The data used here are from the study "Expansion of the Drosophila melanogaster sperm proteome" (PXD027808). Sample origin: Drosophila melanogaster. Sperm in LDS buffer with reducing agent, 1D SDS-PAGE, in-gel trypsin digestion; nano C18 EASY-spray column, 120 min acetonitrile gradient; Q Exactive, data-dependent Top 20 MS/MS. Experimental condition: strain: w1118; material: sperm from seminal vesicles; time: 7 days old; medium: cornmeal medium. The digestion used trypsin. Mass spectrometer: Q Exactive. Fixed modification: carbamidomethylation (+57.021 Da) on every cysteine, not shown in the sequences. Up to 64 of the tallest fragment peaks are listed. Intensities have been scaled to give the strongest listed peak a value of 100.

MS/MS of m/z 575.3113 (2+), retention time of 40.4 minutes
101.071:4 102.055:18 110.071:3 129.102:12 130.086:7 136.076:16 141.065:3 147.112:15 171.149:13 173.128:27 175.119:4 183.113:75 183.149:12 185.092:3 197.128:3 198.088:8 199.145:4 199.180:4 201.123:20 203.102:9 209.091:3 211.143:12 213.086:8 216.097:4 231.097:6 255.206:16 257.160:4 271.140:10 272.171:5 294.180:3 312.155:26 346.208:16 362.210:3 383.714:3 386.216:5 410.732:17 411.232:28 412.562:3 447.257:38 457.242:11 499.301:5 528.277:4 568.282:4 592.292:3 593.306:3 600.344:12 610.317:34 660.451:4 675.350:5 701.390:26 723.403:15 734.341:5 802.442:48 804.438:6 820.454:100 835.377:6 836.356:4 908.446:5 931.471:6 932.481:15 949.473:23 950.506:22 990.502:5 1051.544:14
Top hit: VTEPLYTAQK
Assignment confidence: 99%
Calculated mass: 1148.6077 Da; Precursor error: +0.3 ppm; Intensity explained: 65%; Protein: RING-type E3 ubiquitin transferase (Kpc1, Q9VFC4); Position in protein: 479-488; Species: Drosophila melanogaster; Observed mass: 1148.608 Da; Order not fixed by the main ion series: V1-T2, A8-Q9
Peak labels:
101.071 4 immonium Q
102.055 18 immonium E
110.071 3 ?
129.102 12 y1-H2O
130.086 7 y1-NH3
136.076 16 immonium Y
141.065 3 ?
147.112 15 y1
171.149 13 ?
173.128 27 a2
175.119 4 ?
183.113 75 b2-H2O
183.149 12 int(PL-CO)
185.092 3 ?
197.128 3 ?
198.088 8 ?
199.145 4 ?
199.180 4 ?
201.123 20 b2
203.102 9 int(TE-CO)
209.091 3 ?
211.143 12 int(PL)
213.086 8 int(TE-H2O)
216.097 4 ?
231.097 6 int(TE)
255.206 16 ?
257.160 4 y2-H2O
271.140 10 ?
272.171 5 ?
294.180 3 ?
312.155 26 b3-H2O
346.208 16 y3
362.210 3 y6++
383.714 3 ?
386.216 5 ?
410.732 17 y7++
411.232 28 ?
412.562 3 ?
447.257 38 y4
457.242 11 ?
499.301 5 ?
528.277 4 ?
568.282 4 ?
592.292 3 ?
593.306 3 ?
600.344 12 ?
610.317 34 y5
660.451 4 ?
675.350 5 ?
701.390 26 ?
723.403 15 y6
734.341 5 ?
802.442 48 y7-H2O
804.438 6 ?
820.454 100 y7
835.377 6 ?
836.356 4 ?
908.446 5 ?
931.471 6 ?
932.481 15 y8-NH3
949.473 23 ?
950.506 22 ?
990.502 5 ?
1051.544 14 ?